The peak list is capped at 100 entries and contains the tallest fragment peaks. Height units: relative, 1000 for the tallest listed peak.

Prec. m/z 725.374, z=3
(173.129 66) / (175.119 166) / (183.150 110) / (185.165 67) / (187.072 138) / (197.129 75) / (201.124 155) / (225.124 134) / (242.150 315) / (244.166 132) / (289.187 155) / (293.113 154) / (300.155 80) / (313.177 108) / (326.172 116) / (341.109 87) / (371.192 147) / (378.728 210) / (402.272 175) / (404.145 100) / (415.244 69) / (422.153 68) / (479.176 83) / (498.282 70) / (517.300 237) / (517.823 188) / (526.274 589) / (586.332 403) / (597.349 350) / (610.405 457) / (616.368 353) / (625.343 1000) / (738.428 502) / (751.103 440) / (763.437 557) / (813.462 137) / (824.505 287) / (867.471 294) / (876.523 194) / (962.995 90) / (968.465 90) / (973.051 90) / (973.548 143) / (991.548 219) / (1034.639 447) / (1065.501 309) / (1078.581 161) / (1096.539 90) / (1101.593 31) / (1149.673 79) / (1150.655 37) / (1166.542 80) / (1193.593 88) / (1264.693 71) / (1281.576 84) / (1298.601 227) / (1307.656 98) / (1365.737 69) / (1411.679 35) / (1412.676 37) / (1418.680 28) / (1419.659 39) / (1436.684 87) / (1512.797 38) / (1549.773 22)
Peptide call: RSGPQVIENDSDLFVDLAAK (near certain, 99%)
Mods: none
Formula: C94H152N26O33
Matched intensity: 54%
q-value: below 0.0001
From protein: U11/U12 small nuclear ribonucleoprotein 48 kDa protein (Snrnp48, Q9D361)
Location: 176-195
Organism: Mus musculus
Observed mass: 2173.100 Da
Residues whose order the peaks leave open: R1-Q5, N9-D10, A18-K20
Assignments: 289.19 [y3 +AAK], 402.27 [y4 +L], 517.30 [y5 +D], 616.37 [y6 +V], 763.44 [y7 +F], 876.52 [y8 +L], 991.55 [y9 +D], 1078.58 [y10 +S], 1307.66 [y12 +ND], 1436.68 [y13 +E], 1549.77 [y14 +I], 526.27 [b5], 625.34 [b6 +V], 313.18 [b6^2+], 738.43 [b7 +I], 867.47 [b8 +E], 1096.54 [b10 +ND], 1298.60 [b12 +SD], 1411.68 [b13 +L], 201.12 [y2-NH3], 973.55 [y9-H2O], 1418.68 [y13-H2O], 1419.66 [y13-NH3], 1166.54 [b11-NH3], 1281.58 [b12-NH3], 498.28 [a5], 597.35 [a6], 300.16 [int(DLA)], 371.19 [int(DLAA)], 1412.68 [b13 13C]

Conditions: Origin (species): Mus musculus. The proteins had been digested by trypsin. Instrument = Q Exactive HF-X; fragmentation = HCD.